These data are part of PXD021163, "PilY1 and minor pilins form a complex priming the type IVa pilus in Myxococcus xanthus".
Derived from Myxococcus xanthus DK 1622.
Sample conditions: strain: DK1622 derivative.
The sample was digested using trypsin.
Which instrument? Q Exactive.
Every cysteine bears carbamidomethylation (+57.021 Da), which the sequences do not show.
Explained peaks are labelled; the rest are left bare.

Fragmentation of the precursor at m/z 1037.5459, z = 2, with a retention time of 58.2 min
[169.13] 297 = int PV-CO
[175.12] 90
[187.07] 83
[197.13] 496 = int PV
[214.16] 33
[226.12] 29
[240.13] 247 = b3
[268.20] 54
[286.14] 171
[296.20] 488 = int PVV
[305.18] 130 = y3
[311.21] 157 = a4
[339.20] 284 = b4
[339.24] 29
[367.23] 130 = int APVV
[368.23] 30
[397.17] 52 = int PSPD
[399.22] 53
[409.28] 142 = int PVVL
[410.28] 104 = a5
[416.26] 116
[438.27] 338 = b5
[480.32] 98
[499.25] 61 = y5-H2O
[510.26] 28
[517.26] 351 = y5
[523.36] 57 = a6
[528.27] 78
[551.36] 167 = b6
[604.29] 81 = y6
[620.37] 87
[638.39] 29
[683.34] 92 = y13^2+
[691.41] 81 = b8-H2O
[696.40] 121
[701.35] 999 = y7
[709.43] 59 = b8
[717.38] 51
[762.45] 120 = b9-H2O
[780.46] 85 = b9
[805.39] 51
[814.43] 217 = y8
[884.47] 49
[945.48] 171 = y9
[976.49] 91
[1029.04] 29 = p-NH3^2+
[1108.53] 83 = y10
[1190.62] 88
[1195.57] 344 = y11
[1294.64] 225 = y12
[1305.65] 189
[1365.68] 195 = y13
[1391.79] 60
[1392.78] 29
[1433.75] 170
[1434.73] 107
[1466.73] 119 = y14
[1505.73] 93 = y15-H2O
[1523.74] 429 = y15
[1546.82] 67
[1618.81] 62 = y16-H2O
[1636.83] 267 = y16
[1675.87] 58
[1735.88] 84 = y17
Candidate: AAPVVLGTAVSYMLPSPDGTK
Assignment confidence: 0.99
PTMs: none
Monoisotopic mass: 2073.0816 Da
Explained intensity: 77%
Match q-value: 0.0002
Order taken from the database: A1-P3, P17-D18, G19-K21